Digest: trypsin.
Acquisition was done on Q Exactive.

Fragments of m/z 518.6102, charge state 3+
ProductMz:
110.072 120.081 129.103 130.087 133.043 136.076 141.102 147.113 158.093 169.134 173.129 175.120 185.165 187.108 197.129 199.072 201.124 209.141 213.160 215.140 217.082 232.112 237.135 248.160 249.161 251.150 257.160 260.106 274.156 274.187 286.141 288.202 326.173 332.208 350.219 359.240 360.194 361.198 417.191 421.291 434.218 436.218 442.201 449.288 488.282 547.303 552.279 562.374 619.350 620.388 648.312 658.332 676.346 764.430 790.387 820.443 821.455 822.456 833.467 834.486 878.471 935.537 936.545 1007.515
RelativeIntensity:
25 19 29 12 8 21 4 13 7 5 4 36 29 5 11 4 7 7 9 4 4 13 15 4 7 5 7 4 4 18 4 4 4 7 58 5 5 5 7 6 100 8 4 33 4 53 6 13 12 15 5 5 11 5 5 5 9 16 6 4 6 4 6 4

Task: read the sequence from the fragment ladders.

At charge 3+, a precursor m/z of 518.6102 gives a neutral mass of 1552.809 Da.

y-ion ladder, read starting at the C-terminus, from H2O plus a proton (19.018):
y1 175.120: +156.102 = R
y2 274.187: +99.067 = V
y3 434.218: +160.031 = C(+57.02)
y4 547.303: +113.085 = L/I
y5 676.346: +129.043 = E
y6 790.387: +114.041 = N
Last y ion to whole peptide (MH+): 763.43 = a gap, not read here

b series, N-terminal residue first, counted from a proton (1.007):
b2 213.160: +212.153 = a gap (could be L/I + V, in either order)
b3 350.219: +137.059 = H
b4 449.288: +99.069 = V
b5 562.374: +113.086 = L/I
b7 764.430: +202.056 = a gap (could be D + S, in either order)
b8 878.471: +114.041 = N
b9 1007.515: +129.044 = E

Combined: (212.153 Da)HVL(202.056 Da)NELC(cam)VR. These steps give only the mass of each gap. I and L are not distinguished.

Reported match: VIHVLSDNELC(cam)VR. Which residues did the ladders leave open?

212.153 Da is VI, whose residues add up to 212.152.
202.056 Da is SD, whose residues add up to 202.059.
The whole peptide comes to 1552.803 Da, against 1552.809 measured.

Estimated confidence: firm, 99%
Peak assignments:
m/z 110.072: immonium H
m/z 133.043: immonium C(cam)
m/z 158.093: y1-NH3
m/z 173.129: internal-LS-CO
m/z 175.120: y1
m/z 185.165: a2
m/z 201.124: internal-LS
m/z 209.141: internal-HV-CO
m/z 213.160: b2
m/z 232.112: internal-C(cam)V-CO
m/z 237.135: internal-HV
m/z 251.150: internal-IH
m/z 257.160: y2-NH3
m/z 260.106: internal-C(cam)V
m/z 274.156: y4 2+
m/z 274.187: y2
m/z 332.208: b3-H2O
m/z 350.219: b3
m/z 417.191: y3-NH3
m/z 421.291: a4
m/z 434.218: y3
m/z 449.288: b4
m/z 547.303: y4
m/z 562.374: b5
m/z 658.332: y5-H2O
m/z 676.346: y5
m/z 764.430: b7
m/z 790.387: y6
m/z 878.471: b8
m/z 1007.515: b9